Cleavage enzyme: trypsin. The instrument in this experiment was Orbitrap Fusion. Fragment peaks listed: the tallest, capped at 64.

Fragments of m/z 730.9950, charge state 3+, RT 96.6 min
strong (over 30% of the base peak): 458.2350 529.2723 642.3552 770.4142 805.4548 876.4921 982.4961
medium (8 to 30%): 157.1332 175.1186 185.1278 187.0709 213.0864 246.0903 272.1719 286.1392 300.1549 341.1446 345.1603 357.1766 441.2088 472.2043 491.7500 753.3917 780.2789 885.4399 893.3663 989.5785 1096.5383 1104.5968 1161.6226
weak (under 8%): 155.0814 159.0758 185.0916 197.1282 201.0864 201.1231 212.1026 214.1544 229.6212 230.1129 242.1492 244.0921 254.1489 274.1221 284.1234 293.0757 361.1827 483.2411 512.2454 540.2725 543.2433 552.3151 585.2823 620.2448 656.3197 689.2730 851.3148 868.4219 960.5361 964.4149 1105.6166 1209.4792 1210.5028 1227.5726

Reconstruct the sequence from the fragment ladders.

The precursor m/z of 730.9950 at charge 3+ translates to a neutral mass of 2189.963 Da.

From the C-terminus, the y series, with water plus one proton (19.018) as its origin:
y1 175.1186: +156.1008 = R
y ion 361.1827: +186.0641 = a gap that may be W, or A + D, or E + G (this step gives no order)
y ion 458.2350: +97.0523 = P
y ion 529.2723: +71.0373 = A
y ion 642.3552: +113.0829 = L/I
y ion 770.4142: +128.0590 = Q
y ion 885.4399: +115.0257 = D
y ion 982.4961: +97.0562 = P
y ion 1096.5383: +114.0422 = N
y ion 1227.5726: +131.0343 = M
MH+ exceeds the last y ion by 963.40, corresponding to residues left unassigned

With a proton (1.007) as the starting point, the b ladder from the N-terminus reads:
b2 185.1278: +184.1205 = a gap that may be A + L/I (this step gives no order)
b3 242.1492: +57.0214 = G
b ion 780.2789: +538.1297 = residues left unassigned
b ion 893.3663: +113.0874 = L/I
b ion 1209.4792: +316.1129 = a gap that may be C(+57.02) + R (this step gives no order)

Joining the ladders at b 893.3663 and y 1227.5726: 71.04 = A

So far the sequence reads (184.1205 Da)G(538.1297 Da)LAMNPDQLAP(186.0641 Da)R, with masses in place of the unread parts. L is written for L/I.

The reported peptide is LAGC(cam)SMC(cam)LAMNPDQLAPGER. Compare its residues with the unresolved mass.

Gap 184.1205 -> LA (184.121)
Gap 538.1297 -> C(cam)SMC(cam) (538.134)
Gap 186.0641 -> GE (186.064)
The peptide's calculated mass is 2189.969 Da.

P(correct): 99%
Marked peaks:
458.2350  y4
529.2723  y5
982.4961  y9
770.4142  y7
642.3552  y6
341.1446  internal PDQ
175.1186  y1
885.4399  y8
213.0864  internal PD
441.2088  y4-NH3
491.7500  y9²⁺
187.0709  internal GE
185.1278  b2
1096.5383  y10
357.1766  internal DQL
753.3917  y7-NH3
780.2789  b7
157.1332  a2
893.3663  b8
345.1603  internal C(cam)LA
246.0903  internal MN
185.0916  internal PD-CO
229.6212  y4²⁺
242.1492  b3
1227.5726  y11
361.1827  y3
274.1221  internal C(cam)L
155.0814  internal PG
512.2454  y5-NH3
1209.4792  b11
244.0921  internal DQ
159.0758  internal GE-CO
212.1026  internal NP
284.1234  internal PGE
483.2411  y9-NH3²⁺
868.4219  y8-NH3
214.1544  a3